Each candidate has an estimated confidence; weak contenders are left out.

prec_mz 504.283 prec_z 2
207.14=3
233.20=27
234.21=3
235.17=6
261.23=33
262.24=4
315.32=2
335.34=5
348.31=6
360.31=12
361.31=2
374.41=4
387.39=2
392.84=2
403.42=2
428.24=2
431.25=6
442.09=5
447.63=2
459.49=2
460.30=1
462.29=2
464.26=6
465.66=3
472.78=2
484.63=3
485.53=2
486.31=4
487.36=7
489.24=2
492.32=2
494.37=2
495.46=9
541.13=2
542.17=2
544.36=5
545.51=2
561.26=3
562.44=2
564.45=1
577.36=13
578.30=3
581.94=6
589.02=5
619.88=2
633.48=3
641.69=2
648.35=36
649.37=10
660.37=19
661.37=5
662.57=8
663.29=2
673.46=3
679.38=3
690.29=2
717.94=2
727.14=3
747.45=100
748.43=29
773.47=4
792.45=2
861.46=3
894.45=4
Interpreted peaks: a2 = 233.20, b2 = 261.23, y3 = 335.34, b3 = 360.31, b3 13C = 361.31, b4 = 431.25, y4 = 464.26, prec-H2O++ = 495.46, b5 = 544.36, b5 13C = 545.51, y5 = 577.36, y5 13C = 578.30, y6 = 648.35, y6 13C = 649.37, b6 = 673.46, y7 = 747.45, y7 13C = 748.43, b8 = 861.46, y8 = 894.45
Best hit: LFVALEGMK (confidence 99%)
Modified residues: none
Formula: C47H78N10O12S
Matched intensity: 68%
Residues the ladder does not order: G7-M8

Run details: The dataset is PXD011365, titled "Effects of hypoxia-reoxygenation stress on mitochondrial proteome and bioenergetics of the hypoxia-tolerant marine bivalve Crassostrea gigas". Source organism: Magallana gigas. Experimental condition: material: gill mitochondria; extract: phosphoprotein-enriched mitochondrial proteins. enzyme=trypsin. Fragments were measured at unit resolution, so match them within 0.5 m/z.